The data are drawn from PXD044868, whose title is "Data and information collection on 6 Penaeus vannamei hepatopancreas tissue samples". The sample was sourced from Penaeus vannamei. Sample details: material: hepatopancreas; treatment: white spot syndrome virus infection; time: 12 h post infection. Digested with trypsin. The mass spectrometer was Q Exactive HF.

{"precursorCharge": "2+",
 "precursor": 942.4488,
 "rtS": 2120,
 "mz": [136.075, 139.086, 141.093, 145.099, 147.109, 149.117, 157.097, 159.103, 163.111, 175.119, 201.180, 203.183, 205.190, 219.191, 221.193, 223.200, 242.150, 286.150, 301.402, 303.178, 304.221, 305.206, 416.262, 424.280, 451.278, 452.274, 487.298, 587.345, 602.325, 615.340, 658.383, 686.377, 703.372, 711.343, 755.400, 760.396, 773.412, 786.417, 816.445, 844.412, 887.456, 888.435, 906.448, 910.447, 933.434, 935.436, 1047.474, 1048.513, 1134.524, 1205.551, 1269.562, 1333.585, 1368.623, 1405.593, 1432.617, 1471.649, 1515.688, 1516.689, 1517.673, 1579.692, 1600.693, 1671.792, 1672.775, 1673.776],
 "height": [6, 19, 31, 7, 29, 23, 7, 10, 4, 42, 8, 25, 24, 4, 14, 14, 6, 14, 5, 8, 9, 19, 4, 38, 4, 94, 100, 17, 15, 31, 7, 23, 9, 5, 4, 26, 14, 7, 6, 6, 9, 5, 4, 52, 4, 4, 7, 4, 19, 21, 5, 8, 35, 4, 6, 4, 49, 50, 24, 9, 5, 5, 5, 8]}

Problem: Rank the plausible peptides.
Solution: (itraq8)-FYASC(cam)TM(ox)TDALQR
Assignment confidence: 99%

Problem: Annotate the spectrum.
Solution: 136.075 (imm. Y), 175.119 (y1), 242.150 (internal LQ), 286.150 (y2-NH3), 303.178 (y2), 416.262 (y3), 424.280 (a1), 452.274 (b1), 487.298 (y4), 587.345 (a2), 602.325 (y5), 615.340 (b2), 658.383 (a3), 686.377 (b3), 703.372 (y6), 755.400 (b4-H2O), 773.412 (b4), 887.456 (y8-CH4SO), 910.447 (parent-CH4SO(2+)), 933.434 (b5), 1134.524 (y10-CH4SO), 1205.551 (y11-CH4SO), 1269.562 (y11), 1368.623 (y12-CH4SO), 1432.617 (y12)